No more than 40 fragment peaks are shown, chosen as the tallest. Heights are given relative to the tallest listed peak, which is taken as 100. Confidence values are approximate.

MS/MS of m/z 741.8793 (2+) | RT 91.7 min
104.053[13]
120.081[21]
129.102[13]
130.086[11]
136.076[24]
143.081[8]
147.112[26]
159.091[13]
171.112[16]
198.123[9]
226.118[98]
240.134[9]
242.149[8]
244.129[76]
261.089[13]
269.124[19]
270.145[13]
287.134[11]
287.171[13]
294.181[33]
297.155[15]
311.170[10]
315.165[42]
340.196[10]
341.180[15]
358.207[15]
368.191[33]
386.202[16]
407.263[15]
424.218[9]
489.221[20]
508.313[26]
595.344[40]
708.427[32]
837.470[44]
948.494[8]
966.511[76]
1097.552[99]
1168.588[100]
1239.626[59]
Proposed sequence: GSVAAMEELSTLFK (99%)
Modifications: none | Intensity explained: 86% | Cleavages seen: 11 of 13 | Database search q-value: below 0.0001 | Organism: Marchantia polymorpha | Residues whose order the peaks leave open: G1-V3
Identified fragments:
104.053[13] immonium M
120.081[21] immonium F
129.102[13] y1-H2O+
130.086[11] y1-NH3+
136.076[24] ?
143.081[8] int(AA)
147.112[26] y1+
159.091[13] ?
171.112[16] int(VA)
198.123[9] ?
226.118[98] b3-H2O+
240.134[9] ?
242.149[8] int(VAA)
244.129[76] b3+
261.089[13] int(ME)
269.124[19] ?
270.145[13] ?
287.134[11] ?
287.171[13] a4+
294.181[33] y2+
297.155[15] b4-H2O+
311.170[10] ?
315.165[42] b4+
340.196[10] ?
341.180[15] ?
358.207[15] a5+
368.191[33] b5-H2O+
386.202[16] b5+
407.263[15] y3+
424.218[9] ?
489.221[20] ?
508.313[26] y4+
595.344[40] y5+
708.427[32] y6+
837.470[44] y7+
948.494[8] y8-H2O+
966.511[76] y8+
1097.552[99] y9+
1168.588[100] y10+
1239.626[59] y11+

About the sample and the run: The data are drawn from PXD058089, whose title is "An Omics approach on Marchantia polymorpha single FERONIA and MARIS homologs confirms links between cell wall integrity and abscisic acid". Sample species: Marchantia polymorpha. Conditions of this sample: run type: fraction series; material: thallus with rhizoids; pooled conditions: Tak-1, Tak-2, Mpfer-1, Mpmri-1; extract: strong cation exchange fractionation; fraction: SCX fraction 8. The peptides result from digestion with trypsin. The mass spectrometer used was Q Exactive Plus, with HCD as the fragmentation method.